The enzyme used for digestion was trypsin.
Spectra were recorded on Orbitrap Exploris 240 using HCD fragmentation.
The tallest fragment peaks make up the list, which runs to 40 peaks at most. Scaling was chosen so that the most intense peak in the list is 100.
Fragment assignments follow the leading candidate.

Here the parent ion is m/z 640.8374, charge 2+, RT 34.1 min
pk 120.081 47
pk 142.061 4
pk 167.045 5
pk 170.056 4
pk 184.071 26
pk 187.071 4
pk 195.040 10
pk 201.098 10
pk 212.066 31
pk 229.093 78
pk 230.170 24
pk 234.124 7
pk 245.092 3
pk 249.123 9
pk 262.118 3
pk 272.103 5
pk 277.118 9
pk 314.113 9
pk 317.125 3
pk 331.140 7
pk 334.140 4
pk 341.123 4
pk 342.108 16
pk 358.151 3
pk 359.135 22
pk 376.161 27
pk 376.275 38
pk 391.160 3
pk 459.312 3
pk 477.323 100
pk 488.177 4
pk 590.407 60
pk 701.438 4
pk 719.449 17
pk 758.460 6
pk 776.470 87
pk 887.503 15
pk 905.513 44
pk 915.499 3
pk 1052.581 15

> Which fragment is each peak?
376.275: y1+ +K[TMT6plex]
477.323: y2+ +T
590.407: y3+ +I
719.449: y4+ +E
776.470: y5+ +G
905.513: y6+ +E
1052.581: y7+ +F
229.093: b2+ +NN
376.161: b3+ +F
459.312: y2-H2O+
701.438: y4-H2O+
758.460: y5-H2O+
887.503: y6-H2O+
212.066: b2-NH3+
358.151: b3-H2O+
359.135: b3-NH3+
488.177: b4-NH3+
201.098: a2+
187.071: int EG
234.124: int NF-CO
249.123: int FE-CO
262.118: int NF
277.118: int FE
334.140: int FEG
391.160: int NFE
120.081: immonium F
230.170: cleaved tag

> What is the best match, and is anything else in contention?
NNFEGEITK[TMT6plex]
Conf.: 0.99

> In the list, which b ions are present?
b2 and b3.

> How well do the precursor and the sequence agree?
m/z calculated: 640.8378. Resulting error: -0.7 ppm.

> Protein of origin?
Protein disulfide-isomerase (P4hb, P09103), residues 216 to 224.

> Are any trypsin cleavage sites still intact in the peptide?
Count: 0.